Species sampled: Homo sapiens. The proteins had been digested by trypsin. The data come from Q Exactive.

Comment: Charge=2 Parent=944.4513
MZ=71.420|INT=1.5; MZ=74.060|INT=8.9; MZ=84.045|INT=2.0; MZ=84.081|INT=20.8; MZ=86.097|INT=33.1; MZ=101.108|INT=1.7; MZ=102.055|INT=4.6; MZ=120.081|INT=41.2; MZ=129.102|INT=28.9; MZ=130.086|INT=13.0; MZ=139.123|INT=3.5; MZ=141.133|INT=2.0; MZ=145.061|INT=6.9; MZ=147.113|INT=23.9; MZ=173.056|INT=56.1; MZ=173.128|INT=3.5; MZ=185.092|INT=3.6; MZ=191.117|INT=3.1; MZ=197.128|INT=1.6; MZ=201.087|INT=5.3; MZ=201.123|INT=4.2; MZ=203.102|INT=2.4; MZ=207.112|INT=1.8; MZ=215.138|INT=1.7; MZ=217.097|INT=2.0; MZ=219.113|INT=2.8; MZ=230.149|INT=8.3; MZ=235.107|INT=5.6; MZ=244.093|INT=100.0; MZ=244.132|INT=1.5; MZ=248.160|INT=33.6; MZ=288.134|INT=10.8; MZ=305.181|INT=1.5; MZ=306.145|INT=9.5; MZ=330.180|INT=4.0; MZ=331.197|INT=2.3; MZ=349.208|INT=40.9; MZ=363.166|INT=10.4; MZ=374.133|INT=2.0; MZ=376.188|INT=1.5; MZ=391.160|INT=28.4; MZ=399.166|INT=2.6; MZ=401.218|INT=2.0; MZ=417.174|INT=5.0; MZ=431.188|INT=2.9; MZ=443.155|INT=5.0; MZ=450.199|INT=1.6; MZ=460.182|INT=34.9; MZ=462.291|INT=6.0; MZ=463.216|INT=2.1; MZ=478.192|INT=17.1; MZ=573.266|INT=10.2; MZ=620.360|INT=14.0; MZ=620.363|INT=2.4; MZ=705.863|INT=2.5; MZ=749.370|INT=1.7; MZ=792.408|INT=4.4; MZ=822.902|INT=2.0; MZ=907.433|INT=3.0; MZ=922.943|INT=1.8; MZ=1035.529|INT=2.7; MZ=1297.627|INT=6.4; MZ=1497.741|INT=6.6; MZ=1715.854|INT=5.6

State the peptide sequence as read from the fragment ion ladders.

Precursor m/z 944.4513, charge 2+, neutral mass 1886.888 Da.

y ions in order from the C-terminus, measured from water plus a proton (19.018):
y1 147.113: +128.095 = K
y2 248.160: +101.047 = T
y3 349.208: +101.048 = T
y4 462.291: +113.083 = L/I
y6 620.360: +158.069 = a gap that may be A + S, or G + T (this step gives no order)
y8 792.408: +172.048 = a gap that may be D + G (this step gives no order)
y9 907.433: +115.025 = D
y10 1035.529: +128.096 = K
y12 1297.627: +262.098 = a gap that may be D + F, or M + M (this step gives no order)
y14 1497.741: +200.114 = a gap that may be L/I + S, or T + V (this step gives no order)
y16 1715.854: +218.113 = a gap that may be A + F (this step gives no order)
Taking the last y ion from MH+ leaves 172.04 = a gap that may be D + G (this step gives no order)

b ladder, starting at 1.007 for a proton, read from the N-terminus:
b? 173.056: +172.049 = a gap that may be D + G (this step gives no order)
b? 244.093: +71.037 = A
b? 391.160: +147.067 = F
b? 478.192: +87.032 = S

Given the precursor mass, the b ion at 478.192 and the y ion at 1297.627 break bonds that are 113.08 apart: L/I

So far the sequence reads {172.049}AFSL{262.098}KD{172.048}{158.069}LTTK, with masses in place of the unread parts. L is written for L/I.

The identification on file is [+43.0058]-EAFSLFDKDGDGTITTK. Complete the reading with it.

The gap of 172.049 is [+43.0058]-E, calculated 172.048.
The gap of 262.098 is FD, calculated 262.095.
The gap of 172.048 is GD, calculated 172.048.
The gap of 158.069 is GT, calculated 158.069.
Whole peptide: calculated 1886.890 Da, measured 1886.888.

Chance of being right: 90%
Identified fragments: b2 at 244.093, b1 at 173.056, imm F at 120.081, y3 at 349.208, b4-H2O at 460.182, y2 at 248.160, imm L/I at 86.097, y1-H2O at 129.102, b3 at 391.160, y1 at 147.113, imm K-NH3 at 84.081, b4 at 478.192, y6 at 620.360, y1-NH3 at 130.086, int AFS-H2O at 288.134, a3 at 363.166, b5-H2O at 573.266, int AFS at 306.145, imm T at 74.060, y2-H2O at 230.149, a1 at 145.061, y14 at 1497.741, y12 at 1297.627, y4 at 462.291, int FS at 235.107, y16 at 1715.854, imm E at 102.055, y8 at 792.408, int SL at 201.123, int TT-H2O at 185.092, int SL-CO at 173.128, int AF-CO at 191.117, y9 at 907.433, int AF at 219.113, y10 at 1035.529, y13++ at 705.863, int TT at 203.102, y3-H2O at 331.197, int SLFD at 463.216, y15++ at 822.902, int FS-H2O at 217.097, imm E-H2O at 84.045, int FS-CO at 207.112, y14++ at 749.370, imm K at 101.108, int TI at 215.138, a4 at 450.199, int TI-H2O at 197.128, int LFD at 376.188